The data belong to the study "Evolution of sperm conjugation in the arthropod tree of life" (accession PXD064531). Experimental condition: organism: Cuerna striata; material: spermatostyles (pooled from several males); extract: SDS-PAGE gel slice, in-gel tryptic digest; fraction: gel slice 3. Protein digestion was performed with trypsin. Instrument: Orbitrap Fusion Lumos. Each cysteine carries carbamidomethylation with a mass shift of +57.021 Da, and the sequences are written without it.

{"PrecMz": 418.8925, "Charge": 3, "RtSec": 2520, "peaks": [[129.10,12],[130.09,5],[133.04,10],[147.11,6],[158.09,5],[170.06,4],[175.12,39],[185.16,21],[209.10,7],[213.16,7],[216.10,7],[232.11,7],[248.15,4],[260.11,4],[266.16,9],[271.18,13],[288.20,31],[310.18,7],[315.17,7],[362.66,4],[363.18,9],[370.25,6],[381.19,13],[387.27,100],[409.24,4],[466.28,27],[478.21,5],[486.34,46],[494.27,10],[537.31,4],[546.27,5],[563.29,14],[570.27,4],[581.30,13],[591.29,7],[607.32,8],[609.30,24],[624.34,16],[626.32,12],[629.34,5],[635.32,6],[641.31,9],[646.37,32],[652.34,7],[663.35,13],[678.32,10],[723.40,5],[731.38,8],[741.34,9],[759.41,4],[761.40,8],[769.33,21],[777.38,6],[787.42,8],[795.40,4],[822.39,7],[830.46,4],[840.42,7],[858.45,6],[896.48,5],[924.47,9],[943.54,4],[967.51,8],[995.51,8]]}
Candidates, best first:
1. HKDIDCVVIR: 0.99
Modifications: only the fixed ones | Formula: C53H91N17O16S | Monoisotopic mass: 1253.6550 Da | Mass error: +0.5 ppm | Intensity explained: 64% | From protein: Isocitrate dehydrogenase [NAD] subunit, mitochondrial (g.29266, A0A1B6FXP9) | Precursor neutral mass: 1253.656 Da
Matched peaks: C(cam) immonium (133.04), y1-NH3 (158.09), y1 (175.12), internal-VI-CO (185.16), internal-VI (213.16), internal-CV-CO (232.11), b2-H2O (248.15), internal-CV (260.11), b2 (266.16), y2-NH3 (271.18), y2 (288.20), b3-H2O (363.18), y3-NH3 (370.25), b3 (381.19), y3 (387.27), a4 (466.28), y4 (486.34), b4 (494.27), a5 (581.30), b5-H2O (591.29), b5 (609.30), y5-NH3 (629.34), y5 (646.37), a6 (741.34), y6 (761.40), b6 (769.33)